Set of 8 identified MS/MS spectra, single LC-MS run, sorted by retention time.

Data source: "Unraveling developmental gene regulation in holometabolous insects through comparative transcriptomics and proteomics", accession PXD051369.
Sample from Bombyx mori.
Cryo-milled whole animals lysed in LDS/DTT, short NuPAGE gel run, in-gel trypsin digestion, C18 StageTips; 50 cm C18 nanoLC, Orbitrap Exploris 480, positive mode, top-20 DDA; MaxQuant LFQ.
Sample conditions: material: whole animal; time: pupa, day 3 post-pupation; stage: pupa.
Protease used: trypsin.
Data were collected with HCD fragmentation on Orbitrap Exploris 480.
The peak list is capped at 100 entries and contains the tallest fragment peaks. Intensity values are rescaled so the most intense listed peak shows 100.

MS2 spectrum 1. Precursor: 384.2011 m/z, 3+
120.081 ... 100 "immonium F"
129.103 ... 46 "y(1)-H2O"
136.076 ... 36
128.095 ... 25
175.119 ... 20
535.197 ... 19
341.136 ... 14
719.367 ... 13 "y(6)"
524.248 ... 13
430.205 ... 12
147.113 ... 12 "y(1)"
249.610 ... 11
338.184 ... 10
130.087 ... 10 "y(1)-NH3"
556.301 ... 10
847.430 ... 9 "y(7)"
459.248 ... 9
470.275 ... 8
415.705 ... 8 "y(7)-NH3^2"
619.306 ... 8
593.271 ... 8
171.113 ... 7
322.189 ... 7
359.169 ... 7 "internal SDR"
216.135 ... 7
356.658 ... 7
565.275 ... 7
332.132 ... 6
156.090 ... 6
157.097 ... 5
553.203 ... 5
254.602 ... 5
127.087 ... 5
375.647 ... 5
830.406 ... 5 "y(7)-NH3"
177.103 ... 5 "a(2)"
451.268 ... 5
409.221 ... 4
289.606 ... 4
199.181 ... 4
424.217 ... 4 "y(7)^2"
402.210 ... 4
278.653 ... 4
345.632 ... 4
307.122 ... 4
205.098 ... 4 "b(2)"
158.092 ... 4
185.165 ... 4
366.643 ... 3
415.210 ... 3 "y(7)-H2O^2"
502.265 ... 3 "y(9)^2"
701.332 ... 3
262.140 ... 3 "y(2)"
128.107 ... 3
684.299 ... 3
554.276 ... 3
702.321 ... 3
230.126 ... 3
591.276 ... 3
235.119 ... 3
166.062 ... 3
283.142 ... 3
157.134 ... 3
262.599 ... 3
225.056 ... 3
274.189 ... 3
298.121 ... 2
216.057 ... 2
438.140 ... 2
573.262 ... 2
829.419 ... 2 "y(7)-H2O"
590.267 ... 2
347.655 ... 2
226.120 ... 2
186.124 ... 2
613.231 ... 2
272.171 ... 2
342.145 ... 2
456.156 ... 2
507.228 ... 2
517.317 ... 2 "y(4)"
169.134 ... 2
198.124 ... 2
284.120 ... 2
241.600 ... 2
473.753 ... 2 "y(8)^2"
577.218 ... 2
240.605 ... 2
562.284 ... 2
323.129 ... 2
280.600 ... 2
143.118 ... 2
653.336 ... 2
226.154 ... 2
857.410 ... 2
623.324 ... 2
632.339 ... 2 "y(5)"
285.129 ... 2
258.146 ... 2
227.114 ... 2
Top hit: FGVQSDRVDK 0.99
Chemical formula: C49H79N15O17 | Bonds covered: 8 of 9 | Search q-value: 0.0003 | Protein's organism: Bombyx mori

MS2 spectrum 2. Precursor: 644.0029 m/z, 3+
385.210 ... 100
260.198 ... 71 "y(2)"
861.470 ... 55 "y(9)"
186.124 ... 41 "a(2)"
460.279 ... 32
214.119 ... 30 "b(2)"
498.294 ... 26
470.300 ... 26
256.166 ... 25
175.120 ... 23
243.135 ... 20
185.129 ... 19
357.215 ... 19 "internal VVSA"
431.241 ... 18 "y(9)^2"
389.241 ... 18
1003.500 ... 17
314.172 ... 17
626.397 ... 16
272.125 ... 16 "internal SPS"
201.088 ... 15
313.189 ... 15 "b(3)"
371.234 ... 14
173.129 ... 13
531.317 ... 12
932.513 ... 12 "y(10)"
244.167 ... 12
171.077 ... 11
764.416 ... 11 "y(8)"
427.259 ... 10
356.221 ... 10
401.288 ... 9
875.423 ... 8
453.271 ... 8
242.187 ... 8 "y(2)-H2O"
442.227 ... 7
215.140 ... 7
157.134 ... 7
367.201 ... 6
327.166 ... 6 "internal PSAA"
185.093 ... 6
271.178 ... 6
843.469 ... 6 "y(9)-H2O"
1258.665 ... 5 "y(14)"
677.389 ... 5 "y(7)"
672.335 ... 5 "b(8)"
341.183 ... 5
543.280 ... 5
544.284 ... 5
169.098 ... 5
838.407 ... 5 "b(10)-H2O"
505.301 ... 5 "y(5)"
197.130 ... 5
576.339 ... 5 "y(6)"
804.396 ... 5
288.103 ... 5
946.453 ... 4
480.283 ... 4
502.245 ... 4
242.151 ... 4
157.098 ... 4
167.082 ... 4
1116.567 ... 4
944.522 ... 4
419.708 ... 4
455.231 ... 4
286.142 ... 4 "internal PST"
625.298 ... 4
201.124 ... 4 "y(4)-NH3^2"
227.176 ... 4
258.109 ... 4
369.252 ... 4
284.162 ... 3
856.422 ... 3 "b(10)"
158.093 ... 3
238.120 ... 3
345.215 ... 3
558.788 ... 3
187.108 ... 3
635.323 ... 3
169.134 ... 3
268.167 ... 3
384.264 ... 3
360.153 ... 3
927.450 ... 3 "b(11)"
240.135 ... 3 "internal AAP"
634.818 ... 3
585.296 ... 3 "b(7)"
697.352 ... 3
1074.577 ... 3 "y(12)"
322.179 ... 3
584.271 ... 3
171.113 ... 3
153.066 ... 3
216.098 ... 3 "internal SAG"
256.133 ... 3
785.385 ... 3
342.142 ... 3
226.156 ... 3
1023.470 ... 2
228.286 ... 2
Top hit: NVVSAGGSPSAAAPSTASGTLK 0.99
Chemical formula: C80H136N24O31 | Bonds covered: 13 of 21 | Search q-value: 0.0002 | Protein's organism: Bombyx mori

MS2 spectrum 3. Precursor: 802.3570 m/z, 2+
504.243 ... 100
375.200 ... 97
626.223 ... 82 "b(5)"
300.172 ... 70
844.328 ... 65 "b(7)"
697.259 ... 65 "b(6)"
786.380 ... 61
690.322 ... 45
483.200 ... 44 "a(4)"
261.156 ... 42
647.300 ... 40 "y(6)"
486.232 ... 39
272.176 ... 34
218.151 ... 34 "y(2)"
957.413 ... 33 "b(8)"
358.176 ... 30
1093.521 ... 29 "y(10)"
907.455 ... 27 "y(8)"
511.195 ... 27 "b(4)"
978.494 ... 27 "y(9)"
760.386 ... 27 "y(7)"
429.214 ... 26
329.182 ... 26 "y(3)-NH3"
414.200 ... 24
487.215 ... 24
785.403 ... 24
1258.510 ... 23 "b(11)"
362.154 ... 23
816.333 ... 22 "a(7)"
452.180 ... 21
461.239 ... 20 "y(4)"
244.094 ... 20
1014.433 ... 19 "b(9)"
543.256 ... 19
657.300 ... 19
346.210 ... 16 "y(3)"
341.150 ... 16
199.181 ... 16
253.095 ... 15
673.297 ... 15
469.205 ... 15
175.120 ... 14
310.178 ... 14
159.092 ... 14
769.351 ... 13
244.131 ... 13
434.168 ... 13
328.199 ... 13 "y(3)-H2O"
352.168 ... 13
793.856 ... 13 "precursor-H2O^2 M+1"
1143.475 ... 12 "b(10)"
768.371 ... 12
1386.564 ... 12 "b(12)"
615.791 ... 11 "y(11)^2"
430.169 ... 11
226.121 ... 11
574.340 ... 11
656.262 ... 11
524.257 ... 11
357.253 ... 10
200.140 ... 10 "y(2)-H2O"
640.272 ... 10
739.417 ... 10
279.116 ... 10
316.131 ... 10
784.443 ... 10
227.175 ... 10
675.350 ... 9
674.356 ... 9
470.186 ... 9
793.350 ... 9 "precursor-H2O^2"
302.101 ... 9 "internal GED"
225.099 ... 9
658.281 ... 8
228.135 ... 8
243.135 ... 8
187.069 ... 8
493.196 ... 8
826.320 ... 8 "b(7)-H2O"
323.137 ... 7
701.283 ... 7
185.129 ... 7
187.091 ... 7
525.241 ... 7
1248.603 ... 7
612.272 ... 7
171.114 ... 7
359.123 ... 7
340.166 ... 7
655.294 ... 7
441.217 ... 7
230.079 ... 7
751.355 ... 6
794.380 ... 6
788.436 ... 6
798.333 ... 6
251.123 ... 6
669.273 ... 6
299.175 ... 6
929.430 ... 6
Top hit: (pyro)-QFDHDAFLGEDQAK 0.99
Chemical formula: C71H98N18O25 | Bonds covered: 10 of 13 | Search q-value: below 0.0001

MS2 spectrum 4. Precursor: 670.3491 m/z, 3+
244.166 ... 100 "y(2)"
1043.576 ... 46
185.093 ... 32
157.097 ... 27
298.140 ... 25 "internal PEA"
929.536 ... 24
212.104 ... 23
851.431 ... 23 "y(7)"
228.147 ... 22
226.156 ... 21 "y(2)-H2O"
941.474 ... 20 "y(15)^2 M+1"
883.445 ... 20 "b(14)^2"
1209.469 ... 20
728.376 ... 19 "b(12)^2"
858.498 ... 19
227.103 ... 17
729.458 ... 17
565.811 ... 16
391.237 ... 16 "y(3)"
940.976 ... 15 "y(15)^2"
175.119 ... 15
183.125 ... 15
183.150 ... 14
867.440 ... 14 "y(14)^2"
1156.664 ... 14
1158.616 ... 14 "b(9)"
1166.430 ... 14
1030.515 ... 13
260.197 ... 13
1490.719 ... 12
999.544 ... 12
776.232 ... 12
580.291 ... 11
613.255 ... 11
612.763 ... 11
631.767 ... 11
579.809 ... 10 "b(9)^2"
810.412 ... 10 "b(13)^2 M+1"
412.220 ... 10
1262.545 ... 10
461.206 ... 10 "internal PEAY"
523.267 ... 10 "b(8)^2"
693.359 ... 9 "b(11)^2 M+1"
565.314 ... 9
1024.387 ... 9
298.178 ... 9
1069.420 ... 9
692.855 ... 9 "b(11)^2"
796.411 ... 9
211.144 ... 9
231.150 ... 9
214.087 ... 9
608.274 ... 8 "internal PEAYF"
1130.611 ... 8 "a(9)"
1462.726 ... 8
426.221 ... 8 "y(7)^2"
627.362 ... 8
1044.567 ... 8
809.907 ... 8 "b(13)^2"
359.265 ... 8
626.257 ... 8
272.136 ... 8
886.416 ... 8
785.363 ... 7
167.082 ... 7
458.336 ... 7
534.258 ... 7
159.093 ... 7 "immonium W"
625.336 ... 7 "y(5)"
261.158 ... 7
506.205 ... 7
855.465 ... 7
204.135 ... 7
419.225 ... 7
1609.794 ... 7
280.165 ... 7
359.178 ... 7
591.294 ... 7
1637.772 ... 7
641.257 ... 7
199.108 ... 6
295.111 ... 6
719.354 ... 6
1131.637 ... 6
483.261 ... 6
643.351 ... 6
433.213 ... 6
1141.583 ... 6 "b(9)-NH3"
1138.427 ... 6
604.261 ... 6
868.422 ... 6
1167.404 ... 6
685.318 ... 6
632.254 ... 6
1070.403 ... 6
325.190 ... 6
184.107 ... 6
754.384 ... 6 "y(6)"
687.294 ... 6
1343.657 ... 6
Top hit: KFSNWREPIPEAYFPK 0.99
Chemical formula: C97H137N23O24 | Bonds covered: 9 of 15 | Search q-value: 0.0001
Likely interfering peptide: SPINAEGVDVVLK, charge 2, m/z 670.87; its peaks: b(2) 185.09, y(2) 260.20, b(3) 298.18, y(3) 359.27, b(4) 412.22, y(4) 458.34, b(5) 483.26, y(7) 729.46, y(8) 858.50, y(9) 929.54, y(10) 1043.58, y(11) 1156.66

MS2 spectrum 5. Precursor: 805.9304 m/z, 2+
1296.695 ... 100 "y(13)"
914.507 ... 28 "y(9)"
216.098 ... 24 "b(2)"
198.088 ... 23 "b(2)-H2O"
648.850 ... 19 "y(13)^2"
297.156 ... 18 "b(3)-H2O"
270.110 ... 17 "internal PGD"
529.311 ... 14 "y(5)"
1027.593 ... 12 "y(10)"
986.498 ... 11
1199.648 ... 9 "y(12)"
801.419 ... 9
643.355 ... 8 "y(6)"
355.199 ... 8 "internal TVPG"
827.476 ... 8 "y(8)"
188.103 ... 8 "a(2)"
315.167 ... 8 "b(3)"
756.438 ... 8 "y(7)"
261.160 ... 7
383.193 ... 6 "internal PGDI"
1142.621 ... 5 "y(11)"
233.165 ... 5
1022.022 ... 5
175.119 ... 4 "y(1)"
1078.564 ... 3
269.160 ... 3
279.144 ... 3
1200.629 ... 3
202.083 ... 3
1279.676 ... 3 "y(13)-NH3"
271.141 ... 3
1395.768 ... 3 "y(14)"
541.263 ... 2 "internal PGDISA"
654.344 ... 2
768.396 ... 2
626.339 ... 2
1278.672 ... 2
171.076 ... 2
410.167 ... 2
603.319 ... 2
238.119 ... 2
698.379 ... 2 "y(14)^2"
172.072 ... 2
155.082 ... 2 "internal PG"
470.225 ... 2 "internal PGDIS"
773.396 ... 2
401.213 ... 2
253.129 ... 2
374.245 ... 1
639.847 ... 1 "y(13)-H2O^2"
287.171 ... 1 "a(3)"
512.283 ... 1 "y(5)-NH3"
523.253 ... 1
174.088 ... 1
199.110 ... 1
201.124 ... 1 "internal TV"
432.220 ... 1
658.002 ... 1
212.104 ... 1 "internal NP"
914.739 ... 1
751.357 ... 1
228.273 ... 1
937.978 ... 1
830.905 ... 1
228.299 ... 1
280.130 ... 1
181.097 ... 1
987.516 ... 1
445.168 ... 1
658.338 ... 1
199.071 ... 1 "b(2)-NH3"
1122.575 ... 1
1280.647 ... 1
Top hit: NTVPGDISALNPSGIR 0.99
Chemical formula: C68H115N21O24 | Bonds covered: 11 of 15 | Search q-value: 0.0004 | Protein's organism: Bombyx mori

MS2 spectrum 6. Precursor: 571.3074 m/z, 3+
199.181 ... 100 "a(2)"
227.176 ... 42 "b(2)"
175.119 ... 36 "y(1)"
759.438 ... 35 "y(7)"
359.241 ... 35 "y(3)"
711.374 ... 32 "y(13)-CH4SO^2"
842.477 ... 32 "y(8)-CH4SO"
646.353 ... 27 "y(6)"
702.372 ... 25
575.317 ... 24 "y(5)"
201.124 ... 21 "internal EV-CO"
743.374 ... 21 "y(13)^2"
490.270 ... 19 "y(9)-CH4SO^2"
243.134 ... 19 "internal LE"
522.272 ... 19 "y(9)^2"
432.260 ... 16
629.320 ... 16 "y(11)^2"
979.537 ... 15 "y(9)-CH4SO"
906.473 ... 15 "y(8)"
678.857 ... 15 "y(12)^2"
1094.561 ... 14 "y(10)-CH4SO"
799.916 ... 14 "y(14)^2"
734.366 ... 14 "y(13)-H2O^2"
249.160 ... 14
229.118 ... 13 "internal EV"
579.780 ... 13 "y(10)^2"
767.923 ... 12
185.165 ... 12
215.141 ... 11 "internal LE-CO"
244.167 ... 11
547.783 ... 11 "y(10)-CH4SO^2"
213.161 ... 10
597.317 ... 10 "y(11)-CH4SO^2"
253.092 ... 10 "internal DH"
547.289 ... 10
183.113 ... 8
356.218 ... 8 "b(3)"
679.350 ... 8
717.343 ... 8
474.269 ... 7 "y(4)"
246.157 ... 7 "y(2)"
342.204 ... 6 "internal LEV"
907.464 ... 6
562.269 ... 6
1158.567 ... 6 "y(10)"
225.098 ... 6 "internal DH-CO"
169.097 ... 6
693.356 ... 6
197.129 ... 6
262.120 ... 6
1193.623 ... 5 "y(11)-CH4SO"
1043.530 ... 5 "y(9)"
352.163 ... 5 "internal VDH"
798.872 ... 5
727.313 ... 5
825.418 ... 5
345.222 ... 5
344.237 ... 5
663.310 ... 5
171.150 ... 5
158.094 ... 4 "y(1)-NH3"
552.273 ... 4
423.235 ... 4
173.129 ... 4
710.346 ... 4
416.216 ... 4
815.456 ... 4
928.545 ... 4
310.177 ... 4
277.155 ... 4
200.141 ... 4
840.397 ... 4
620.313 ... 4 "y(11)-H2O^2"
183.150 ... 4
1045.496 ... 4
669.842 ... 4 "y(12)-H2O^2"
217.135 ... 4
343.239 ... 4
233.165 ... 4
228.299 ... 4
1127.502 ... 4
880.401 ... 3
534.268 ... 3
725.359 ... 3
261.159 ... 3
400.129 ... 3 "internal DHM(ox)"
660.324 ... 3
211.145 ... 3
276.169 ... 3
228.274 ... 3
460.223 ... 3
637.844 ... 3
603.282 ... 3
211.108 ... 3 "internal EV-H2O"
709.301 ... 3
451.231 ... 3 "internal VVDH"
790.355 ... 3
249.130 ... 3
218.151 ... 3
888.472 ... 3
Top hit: LLEVVDHM(ox)LATDIAR 0.99
Chemical formula: C74H126N20O24S | Bonds covered: 14 of 14 | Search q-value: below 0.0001

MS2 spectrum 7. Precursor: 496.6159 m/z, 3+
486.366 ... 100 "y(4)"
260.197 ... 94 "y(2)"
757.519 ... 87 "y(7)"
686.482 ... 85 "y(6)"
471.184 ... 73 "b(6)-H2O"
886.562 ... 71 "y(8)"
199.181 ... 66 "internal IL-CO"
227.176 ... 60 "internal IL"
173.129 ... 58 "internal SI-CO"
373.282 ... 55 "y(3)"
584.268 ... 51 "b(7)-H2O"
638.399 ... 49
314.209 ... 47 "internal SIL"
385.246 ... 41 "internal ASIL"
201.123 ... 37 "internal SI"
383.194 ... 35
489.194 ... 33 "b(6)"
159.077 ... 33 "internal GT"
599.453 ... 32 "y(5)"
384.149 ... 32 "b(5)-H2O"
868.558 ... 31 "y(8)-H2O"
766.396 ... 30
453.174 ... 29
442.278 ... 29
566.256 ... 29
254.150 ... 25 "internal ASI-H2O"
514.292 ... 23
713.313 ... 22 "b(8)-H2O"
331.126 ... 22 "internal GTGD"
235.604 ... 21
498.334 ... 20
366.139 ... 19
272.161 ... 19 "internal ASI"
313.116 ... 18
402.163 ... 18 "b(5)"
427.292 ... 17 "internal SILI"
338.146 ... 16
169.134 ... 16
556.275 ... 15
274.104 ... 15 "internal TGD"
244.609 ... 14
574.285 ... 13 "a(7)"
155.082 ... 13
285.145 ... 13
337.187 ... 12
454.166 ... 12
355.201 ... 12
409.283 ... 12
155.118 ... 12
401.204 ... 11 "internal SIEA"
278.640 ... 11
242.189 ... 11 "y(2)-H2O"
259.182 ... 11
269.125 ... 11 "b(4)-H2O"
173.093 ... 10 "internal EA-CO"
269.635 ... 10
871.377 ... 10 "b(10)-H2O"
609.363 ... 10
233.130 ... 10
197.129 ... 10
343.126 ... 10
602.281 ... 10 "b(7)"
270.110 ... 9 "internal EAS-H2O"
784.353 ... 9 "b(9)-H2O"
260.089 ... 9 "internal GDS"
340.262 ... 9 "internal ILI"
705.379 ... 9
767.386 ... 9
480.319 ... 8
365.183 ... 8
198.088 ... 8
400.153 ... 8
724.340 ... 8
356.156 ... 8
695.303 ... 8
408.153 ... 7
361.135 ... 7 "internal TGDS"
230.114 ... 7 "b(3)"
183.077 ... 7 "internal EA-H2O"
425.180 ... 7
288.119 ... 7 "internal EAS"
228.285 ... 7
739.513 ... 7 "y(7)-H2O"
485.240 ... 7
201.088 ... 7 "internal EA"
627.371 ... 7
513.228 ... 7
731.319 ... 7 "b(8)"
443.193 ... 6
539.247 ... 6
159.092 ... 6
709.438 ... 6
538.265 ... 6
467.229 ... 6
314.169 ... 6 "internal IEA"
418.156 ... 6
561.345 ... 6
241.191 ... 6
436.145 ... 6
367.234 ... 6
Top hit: AGTGDSIEASILILK 0.99
Chemical formula: C65H114N16O23 | Bonds covered: 10 of 14 | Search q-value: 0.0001

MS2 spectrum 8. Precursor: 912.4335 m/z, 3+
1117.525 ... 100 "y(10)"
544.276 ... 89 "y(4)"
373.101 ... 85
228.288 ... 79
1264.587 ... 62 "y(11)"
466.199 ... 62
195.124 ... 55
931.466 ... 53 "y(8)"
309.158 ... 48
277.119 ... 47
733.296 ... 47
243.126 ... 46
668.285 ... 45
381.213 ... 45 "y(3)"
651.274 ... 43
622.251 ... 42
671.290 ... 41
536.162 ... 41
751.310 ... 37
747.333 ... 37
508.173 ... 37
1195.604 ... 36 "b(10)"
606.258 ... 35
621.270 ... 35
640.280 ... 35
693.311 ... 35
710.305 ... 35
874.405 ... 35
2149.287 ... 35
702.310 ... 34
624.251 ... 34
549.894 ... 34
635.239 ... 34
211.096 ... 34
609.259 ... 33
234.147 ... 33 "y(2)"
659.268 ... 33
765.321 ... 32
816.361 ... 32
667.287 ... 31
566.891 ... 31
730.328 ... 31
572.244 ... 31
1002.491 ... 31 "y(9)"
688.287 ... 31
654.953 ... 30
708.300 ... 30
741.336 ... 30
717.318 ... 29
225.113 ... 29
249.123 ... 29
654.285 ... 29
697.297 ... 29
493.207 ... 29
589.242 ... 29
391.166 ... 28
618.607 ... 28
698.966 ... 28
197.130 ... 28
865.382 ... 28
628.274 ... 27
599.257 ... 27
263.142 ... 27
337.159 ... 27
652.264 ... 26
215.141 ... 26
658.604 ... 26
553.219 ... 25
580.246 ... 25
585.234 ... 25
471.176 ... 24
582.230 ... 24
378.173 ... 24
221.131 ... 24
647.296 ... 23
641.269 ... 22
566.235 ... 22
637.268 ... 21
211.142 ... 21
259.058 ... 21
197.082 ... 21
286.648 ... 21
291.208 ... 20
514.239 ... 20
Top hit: VDKLTTFFENFEFDASNSVYFSK 0.90
Chemical formula: C128H179N27O40 | Bonds covered: 8 of 22 | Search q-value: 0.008